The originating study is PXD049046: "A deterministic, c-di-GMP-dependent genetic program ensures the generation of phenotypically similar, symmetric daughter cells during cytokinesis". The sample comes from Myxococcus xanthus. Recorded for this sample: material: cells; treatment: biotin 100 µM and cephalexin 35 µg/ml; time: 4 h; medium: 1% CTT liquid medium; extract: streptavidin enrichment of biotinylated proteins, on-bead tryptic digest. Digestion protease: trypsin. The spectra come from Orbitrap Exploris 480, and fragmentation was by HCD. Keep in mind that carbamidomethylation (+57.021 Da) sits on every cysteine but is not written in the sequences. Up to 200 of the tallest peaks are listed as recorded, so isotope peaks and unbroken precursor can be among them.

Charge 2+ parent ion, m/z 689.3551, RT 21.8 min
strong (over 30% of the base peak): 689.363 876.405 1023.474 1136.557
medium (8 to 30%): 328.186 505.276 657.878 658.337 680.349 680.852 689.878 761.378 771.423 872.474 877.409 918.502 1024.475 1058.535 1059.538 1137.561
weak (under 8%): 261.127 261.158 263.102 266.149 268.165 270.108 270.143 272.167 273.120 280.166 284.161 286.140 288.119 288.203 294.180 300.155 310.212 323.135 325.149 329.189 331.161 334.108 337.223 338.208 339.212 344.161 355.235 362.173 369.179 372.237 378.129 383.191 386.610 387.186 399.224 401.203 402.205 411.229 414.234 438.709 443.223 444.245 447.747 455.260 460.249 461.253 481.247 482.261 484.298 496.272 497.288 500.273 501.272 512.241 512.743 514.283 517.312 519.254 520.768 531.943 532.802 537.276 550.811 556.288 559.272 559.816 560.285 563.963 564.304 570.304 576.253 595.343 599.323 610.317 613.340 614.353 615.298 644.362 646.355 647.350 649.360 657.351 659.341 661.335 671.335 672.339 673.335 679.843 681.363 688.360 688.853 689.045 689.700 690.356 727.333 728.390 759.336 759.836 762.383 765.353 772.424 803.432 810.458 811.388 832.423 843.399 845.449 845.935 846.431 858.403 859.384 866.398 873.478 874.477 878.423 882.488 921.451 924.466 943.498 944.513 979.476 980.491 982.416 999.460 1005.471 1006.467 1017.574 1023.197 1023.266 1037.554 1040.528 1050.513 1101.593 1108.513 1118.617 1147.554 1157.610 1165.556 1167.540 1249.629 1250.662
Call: QIIFDDETQIR, probability 99%
Modified residues: none
Formula: C60H96N16O21
Calculated monoisotopic mass: 1376.6936 Da
Precursor mass error: +1.5 ppm
Backbone bonds with an ion: 7 of 10
Observed mass: 1376.696 Da
Order not fixed by the main ion series: Q1-I2, T8-Q9, I10-R11
Peak labels: y2 at 288.203 | y4 at 517.312 | y5 at 646.355 | y6 at 761.378 | y7 at 876.405 | y7^2 at 438.709 | y8 at 1023.474 | y8^2 at 512.241 | y9 at 1136.557 | b3 at 355.235 | y7-H2O at 858.403 | y7-NH3 at 859.384 | y8-H2O at 1005.471 | b3-H2O at 337.223 | b3-NH3 at 338.208 | b5-H2O at 599.323 | prec-H2O^2 at 680.349 | int. IF at 261.158 | int. FD at 263.102 | int. FDD at 378.129 | b3-NH3 iso1 at 339.212 | y8^2 iso1 at 512.743 | prec-H2O^2 iso1 at 680.852 | y6 iso1 at 762.383 | y7 iso1 at 877.409 | y8 iso1 at 1024.475 | y9 iso1 at 1137.561